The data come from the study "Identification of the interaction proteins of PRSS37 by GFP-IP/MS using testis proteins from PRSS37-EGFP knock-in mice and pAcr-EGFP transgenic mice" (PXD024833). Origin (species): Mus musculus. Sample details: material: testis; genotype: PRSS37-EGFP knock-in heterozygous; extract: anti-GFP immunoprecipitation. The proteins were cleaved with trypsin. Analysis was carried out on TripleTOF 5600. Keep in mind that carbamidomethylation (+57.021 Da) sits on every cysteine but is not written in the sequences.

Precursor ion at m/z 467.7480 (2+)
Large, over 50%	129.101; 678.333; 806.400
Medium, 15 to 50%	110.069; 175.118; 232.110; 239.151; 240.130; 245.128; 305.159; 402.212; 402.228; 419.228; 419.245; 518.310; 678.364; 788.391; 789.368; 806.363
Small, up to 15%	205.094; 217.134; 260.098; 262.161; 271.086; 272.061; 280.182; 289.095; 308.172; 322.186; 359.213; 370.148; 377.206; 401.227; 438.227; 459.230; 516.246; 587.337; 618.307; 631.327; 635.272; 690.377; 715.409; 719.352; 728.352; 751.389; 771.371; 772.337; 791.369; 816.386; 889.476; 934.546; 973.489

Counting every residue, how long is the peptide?
Residues: 7.

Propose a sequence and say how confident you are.
KQCVPFR (near certain)

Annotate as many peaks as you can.
  175.12 y1
  217.13 int. PF-28
  239.15 b2-18
  240.13 b2-17
  245.13 int. PF
  289.10 int. QC
  305.16 y2-17
  322.19 y2
  401.23 y3-18
  402.21 y3-17
  419.25 y3
  459.23 prec-17^2
  518.31 y4
  678.33 y5
  789.37 y6-17
  806.40 y6